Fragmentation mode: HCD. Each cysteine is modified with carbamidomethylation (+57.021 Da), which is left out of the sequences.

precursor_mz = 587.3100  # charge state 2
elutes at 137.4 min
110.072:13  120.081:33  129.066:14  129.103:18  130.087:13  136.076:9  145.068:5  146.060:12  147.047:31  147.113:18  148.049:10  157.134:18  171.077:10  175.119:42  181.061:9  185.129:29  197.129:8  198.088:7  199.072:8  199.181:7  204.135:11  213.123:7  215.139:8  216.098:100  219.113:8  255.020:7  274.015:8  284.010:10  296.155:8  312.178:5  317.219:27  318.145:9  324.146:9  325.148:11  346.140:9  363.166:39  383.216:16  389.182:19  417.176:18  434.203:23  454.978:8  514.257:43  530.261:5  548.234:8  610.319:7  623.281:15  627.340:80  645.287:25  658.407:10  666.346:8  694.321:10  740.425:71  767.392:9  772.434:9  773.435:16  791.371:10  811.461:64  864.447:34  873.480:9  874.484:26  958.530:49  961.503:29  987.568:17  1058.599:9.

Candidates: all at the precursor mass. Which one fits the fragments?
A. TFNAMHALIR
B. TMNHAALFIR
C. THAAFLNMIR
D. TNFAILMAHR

It is D, TNFAILMAHR.

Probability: 90%
Identified fragments:
immonium H	110.072
immonium F	120.081
int AI-CO	157.134
y(1)+	175.119
int AI	185.129
b(2)-H2O+	198.088
b(2)-NH3+	199.072
b(2)+	216.098
int FA	219.113
y(2)+	312.178
b(3)-NH3+	346.140
b(3)+	363.166
y(3)+	383.216
b(4)-NH3+	417.176
b(4)+	434.203
y(4)+	514.257
b(5)-NH3+	530.261
y(5)-NH3+	610.319
y(5)+	627.340
y(6)+	740.425
y(7)+	811.461
y(8)+	958.530